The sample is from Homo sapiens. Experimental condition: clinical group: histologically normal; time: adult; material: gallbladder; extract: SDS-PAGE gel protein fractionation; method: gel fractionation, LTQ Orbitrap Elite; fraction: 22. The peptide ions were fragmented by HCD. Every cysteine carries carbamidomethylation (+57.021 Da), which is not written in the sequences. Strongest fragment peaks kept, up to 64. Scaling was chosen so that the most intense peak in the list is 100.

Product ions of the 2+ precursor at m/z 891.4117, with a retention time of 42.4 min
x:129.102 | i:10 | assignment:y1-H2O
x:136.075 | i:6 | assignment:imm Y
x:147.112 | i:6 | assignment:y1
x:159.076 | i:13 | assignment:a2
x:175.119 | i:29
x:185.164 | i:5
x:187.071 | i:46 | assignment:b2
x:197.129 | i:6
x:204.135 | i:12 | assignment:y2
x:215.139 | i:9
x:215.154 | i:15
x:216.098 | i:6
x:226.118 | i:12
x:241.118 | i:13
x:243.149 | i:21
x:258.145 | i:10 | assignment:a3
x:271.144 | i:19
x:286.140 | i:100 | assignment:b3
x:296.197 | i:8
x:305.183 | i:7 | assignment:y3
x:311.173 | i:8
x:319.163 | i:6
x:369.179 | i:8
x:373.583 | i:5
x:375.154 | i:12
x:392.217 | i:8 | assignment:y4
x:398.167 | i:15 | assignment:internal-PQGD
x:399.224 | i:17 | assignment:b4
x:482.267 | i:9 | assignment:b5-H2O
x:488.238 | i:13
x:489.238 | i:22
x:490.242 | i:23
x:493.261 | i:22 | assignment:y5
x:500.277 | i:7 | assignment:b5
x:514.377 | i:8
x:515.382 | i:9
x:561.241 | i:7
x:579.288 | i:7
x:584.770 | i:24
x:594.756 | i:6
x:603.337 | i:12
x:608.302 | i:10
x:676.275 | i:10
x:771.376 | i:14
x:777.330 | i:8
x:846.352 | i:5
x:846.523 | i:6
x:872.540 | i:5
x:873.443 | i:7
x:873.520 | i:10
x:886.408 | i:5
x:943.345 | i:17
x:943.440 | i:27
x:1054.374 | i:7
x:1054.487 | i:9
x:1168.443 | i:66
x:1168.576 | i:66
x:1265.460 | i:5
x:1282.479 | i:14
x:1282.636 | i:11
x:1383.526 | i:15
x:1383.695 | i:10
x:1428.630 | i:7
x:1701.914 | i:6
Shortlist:
  N[Deamidated]AVLTNPQGDYDTSTGK	near certain, 99%
PTMs: deamidation on N1
Formula: C74H116N20O31
Calculated monoisotopic mass: 1780.8115 Da
Precursor mass error: -1.5 ppm
Share of listed intensity explained: 31%
Bonds covered: 9 of 16
Taxon: Homo sapiens
Precursor neutral mass: 1780.809 Da